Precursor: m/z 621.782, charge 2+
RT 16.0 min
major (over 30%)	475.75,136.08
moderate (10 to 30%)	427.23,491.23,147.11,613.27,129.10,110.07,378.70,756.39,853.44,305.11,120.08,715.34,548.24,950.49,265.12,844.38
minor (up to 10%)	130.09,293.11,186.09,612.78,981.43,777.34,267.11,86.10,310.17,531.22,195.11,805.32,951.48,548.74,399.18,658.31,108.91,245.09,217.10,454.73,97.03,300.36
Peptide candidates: {"FNHEYNQYK": "very high"}
Modifications: none
Bond coverage: 7 of 8
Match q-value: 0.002
From protein: MICOS complex subunit (PSYICH_LOCUS14930, A0A9P0GNQ3)
Organism: Psylliodes chrysocephalus
Order not shown by the fragments: Y5-N6
Marked peaks: 136.08 (immonium Y), 491.23 (y7++), 147.11 (y1+), 613.27 (prec-NH3++), 129.10 (y1-H2O+), 110.07 (immonium H), 120.08 (immonium F), 715.34 (y5+), 548.24 (y8++), 265.12 (int. EY-CO), 844.38 (y6+), 130.09 (y1-NH3+), 293.11 (int. EY), 612.78 (prec-H2O++), 981.43 (y7+), 267.11 (int. HE), 310.17 (y2+), 805.32 (b6+), 548.74 (b8++), 399.18 (b3+), 245.09 (b2-NH3+)

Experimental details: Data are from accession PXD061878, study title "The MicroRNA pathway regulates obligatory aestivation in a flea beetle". The sample under study is from Psylliodes chrysocephalus. Conditions of this sample: material: whole body, adult females (pool of 4). Proteins were proteolysed with trypsin. Spectra were acquired by HCD fragmentation; the instrument was Q Exactive.